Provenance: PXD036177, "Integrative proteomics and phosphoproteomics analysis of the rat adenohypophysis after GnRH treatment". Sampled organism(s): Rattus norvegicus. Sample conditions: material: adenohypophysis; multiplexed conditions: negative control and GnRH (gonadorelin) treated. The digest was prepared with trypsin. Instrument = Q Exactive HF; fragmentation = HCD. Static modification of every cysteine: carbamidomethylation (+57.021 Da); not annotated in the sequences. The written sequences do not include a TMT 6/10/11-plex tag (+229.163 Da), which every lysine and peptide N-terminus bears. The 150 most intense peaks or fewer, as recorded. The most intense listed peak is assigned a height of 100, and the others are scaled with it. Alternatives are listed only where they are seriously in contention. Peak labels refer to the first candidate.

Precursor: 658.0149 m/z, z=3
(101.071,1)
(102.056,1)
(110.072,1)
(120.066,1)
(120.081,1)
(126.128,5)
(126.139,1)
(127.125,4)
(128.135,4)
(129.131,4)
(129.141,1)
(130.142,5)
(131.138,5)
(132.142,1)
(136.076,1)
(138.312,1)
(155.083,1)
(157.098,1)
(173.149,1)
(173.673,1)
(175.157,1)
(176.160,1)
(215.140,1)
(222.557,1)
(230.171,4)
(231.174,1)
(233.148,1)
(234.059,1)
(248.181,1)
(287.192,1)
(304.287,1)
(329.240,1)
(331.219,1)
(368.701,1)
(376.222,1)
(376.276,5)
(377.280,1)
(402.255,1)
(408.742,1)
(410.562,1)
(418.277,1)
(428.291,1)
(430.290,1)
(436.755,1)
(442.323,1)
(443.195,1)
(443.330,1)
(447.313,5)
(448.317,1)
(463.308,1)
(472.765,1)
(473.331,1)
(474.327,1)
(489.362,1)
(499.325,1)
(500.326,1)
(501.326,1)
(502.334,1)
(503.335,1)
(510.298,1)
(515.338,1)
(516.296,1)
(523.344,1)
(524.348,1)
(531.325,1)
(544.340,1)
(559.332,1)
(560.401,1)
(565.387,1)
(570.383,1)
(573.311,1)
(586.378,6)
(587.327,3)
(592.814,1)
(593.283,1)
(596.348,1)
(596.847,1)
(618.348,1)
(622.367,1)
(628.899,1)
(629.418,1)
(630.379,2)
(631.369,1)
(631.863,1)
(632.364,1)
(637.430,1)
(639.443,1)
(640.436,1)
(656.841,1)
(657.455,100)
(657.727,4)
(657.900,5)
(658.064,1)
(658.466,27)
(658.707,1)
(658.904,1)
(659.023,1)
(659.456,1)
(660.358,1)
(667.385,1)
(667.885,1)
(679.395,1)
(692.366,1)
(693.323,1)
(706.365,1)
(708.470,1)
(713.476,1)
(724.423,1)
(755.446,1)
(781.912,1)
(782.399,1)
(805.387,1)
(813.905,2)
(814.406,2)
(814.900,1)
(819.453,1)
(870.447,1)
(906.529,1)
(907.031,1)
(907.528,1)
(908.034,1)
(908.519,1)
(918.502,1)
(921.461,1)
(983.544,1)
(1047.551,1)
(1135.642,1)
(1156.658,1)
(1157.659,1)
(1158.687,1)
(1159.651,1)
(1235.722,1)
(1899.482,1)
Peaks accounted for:
120.066	y1
233.148	y2
660.358	y6
593.283	b3
706.365	b4
819.453	b5
918.502	b6
1047.551	b7
592.814	b8²⁺
692.366	b10²⁺
813.905	b12²⁺
870.447	b13²⁺
102.056	y1-H2O
215.140	y2-H2O
755.446	b5-CH4SO
805.387	b12-NH3²⁺
101.071	imm. Q
110.072	imm. H
230.171	whole tag
126.128	reporter ion
127.125	reporter ion
128.135	reporter ion
129.131	reporter ion
129.141	reporter ion
130.142	reporter ion
131.138	reporter ion
132.142	reporter ion M+1
231.174	whole tag M+1
814.406	b12²⁺ M+1
Proposed sequence: SM[Oxidation]ELLVEHQAQDILT
Chance of being right: 0.90
Other candidates: none
Modified residues: oxidation on M2; Chemical formula: C82[13C]4H143N20[15N]O29S; Calculated monoisotopic mass: 1971.0186 Da; Explained intensity: 18%; Protein match: 26S proteasome non-ATPase regulatory subunit 13 (Psmd13, B0BN93); Location: 362-376; Precursor neutral mass: 1971.023 Da; Order not shown by the fragments: S1-E3, Q11-D12